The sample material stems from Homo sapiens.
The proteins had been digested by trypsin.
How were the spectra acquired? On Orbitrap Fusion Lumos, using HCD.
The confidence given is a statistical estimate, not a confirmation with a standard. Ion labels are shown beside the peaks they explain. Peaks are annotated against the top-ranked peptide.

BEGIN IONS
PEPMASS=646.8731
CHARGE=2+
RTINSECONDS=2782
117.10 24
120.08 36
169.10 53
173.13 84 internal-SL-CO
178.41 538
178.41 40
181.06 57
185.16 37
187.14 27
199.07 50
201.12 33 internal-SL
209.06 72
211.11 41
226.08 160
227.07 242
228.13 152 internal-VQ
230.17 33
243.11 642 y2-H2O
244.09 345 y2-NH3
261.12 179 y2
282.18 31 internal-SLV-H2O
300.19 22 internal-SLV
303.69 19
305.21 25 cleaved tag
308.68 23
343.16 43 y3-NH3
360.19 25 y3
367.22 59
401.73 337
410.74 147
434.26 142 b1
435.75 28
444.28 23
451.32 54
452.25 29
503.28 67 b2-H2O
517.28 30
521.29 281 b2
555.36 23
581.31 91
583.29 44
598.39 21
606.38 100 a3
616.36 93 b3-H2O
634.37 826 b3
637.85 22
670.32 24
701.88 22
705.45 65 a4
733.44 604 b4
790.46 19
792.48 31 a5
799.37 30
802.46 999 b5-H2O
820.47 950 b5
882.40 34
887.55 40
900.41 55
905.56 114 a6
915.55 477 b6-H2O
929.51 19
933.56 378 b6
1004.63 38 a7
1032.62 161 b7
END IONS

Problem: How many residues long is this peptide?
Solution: The peptide is 9 residues long.

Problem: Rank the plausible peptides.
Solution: (+304.21)-ESLVSLVQN (very high)

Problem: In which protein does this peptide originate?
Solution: Protein MIS12 homolog (MIS12, Q9H081), residues 176 to 184.

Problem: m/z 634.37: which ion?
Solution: Ion b3 is the peak at m/z 634.37: the first 3 residues (ESL), charge 1+.

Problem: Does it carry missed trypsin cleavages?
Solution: No.